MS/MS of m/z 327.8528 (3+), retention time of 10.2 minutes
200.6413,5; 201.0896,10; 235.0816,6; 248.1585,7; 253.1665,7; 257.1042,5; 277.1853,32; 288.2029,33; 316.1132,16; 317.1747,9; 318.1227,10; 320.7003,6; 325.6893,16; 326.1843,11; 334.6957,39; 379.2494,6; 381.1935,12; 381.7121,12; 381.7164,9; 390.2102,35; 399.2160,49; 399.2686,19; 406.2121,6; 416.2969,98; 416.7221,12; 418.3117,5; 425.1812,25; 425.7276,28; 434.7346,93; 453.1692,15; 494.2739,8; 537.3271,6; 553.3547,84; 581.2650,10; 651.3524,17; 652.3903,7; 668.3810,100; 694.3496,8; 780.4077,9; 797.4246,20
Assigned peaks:
668.38	y5
416.30	y3
434.73	y7++
553.35	y4
399.22	y6++
334.70	y5++
390.21	y6-H2O++
288.20	y2
425.73	y7-H2O++
797.42	y6
399.27	y3-NH3
651.35	y5-NH3
316.11	int AED
325.69	y5-H2O++
453.17	int AEDH
326.18	y5-NH3++
694.35	b6
494.27	int DHKI
Interpretation: LAEDHKIR, probability 99%
Mods: none
Chemical formula: C42H72N14O13
Precursor error: -3.8 ppm
Cleavages seen: 6 of 7
From protein: Small ribosomal subunit protein uS3 (rpsC, A0A1G5J7G8)
Residues: 32-39
Order not shown by the fragments: I7-R8

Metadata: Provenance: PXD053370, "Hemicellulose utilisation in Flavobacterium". The sample material stems from Flavobacterium sp. F52. Whole-cell proteomics of Flavobacterium strains grown on xyloglucan versus glucose as sole carbon source to identify the machinery for xyloglucan utilisation. Triplicate cultures were compared by label-free quantification, revealing an induced polysaccharide utilisation locus (XyGUL). Conditions of this sample: strain: DSM2064 (UW101); material: whole cells; medium: minimal A medium with glucose. The digestion used trypsin. Instrument: Orbitrap Fusion.